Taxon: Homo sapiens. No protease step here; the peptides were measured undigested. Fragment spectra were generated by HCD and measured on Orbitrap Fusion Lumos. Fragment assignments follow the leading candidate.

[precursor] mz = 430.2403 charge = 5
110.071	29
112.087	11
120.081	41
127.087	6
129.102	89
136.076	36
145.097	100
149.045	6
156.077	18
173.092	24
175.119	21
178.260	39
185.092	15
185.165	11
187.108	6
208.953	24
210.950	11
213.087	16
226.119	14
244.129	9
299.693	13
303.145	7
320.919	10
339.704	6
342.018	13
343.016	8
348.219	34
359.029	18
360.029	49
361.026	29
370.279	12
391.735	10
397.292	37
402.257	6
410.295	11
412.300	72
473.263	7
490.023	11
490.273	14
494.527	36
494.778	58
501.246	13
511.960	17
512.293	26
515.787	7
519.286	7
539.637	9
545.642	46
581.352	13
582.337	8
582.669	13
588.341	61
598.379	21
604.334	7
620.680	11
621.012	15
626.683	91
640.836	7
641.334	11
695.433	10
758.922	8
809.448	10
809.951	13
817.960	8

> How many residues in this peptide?
The peptide has 19 residues.

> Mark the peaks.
{"175.119": "y(1) +R", "402.257": "y(3) +AR", "598.379": "y(5) +PV", "299.693": "y(5)++", "695.433": "y(6) +P", "348.219": "y(6)++", "391.735": "y(7)++ +S", "473.263": "y(8)++ +Y", "604.334": "y(10)++ +VY", "511.960": "y(13)+++ +GIR", "817.960": "y(14)++ +T", "545.642": "y(14)+++", "588.341": "y(15)+++ +K", "626.683": "y(16)+++ +D", "173.092": "b(2) +TA", "581.352": "y(5)-NH3", "339.704": "y(6)-NH3++", "758.922": "y(13)-NH3++", "809.448": "y(14)-NH3++", "145.097": "a(2)", "112.087": "R-NH3 immonium", "136.076": "Y immonium", "512.293": "y(13)+++ M+1", "809.951": "y(14)-NH3++ M+1"}

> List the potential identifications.
TAPDKTGIRVYYSPPVARR
How sure: 0.99

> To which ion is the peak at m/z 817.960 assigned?
The peak at m/z 817.960 is y(14)++: the last 14 residues (TGIRVYYSPPVARR), charge 2+.

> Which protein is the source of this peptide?
Microtubule cross-linking factor 2 (MTCL2, O94964), residues 1243 to 1261.

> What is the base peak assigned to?
m/z 145.097 is identified as a(2), representing the first 2 residues (TA), charge 1+, minus CO.